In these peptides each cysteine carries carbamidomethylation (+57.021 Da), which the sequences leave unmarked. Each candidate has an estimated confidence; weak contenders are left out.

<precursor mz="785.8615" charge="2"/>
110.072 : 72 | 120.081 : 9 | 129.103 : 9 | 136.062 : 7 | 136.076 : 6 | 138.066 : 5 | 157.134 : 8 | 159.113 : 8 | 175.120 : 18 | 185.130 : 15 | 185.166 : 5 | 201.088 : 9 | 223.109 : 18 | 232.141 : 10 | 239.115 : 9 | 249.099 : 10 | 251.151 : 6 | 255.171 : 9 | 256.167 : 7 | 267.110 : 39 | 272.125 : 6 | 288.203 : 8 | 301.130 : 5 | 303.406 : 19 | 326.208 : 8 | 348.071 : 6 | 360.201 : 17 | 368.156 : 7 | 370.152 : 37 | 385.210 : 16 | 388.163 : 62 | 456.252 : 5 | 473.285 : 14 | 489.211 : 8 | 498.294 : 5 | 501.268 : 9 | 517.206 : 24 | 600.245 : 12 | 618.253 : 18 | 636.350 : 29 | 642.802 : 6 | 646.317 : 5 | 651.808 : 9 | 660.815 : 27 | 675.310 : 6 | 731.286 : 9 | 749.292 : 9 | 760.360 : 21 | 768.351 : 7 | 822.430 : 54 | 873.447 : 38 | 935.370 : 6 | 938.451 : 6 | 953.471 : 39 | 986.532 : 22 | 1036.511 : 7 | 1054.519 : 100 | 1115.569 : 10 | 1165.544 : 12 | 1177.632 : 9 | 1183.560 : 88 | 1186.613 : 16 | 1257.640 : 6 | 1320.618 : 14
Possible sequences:
  SYHETMWYIQGR [very strong]
Mods: none; Theoretical neutral mass: 1569.7034 Da; Precursor error: +3.2 ppm; Backbone bonds with an ion: 10 of 11; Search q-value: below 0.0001; Measured neutral mass: 1569.708 Da
Annotated peaks: 110.072: immonium H; 136.076: immonium Y; 175.120: y1; 223.109: a2; 232.141: y2; 239.115: int(HE-28); 249.099: int(HE-18); 267.110: int(HE); 301.130: int(YH); 360.201: y3; 368.156: int(HET); 370.152: b3-18; 388.163: b3; 473.285: y4; 489.211: a4; 517.206: b4; 600.245: b5-18; 618.253: b5; 636.350: y5; 651.808: y10-18(2+); 660.815: y10(2+); 731.286: b6-18; 749.292: b6; 822.430: y6; 935.370: b7; 953.471: y7; 1036.511: y8-18; 1054.519: y8; 1165.544: y9-18; 1183.560: y9; 1320.618: y10

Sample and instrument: The sample was taken from Drosophila melanogaster. Cleavage enzyme: trypsin. The fragmentation method was HCD.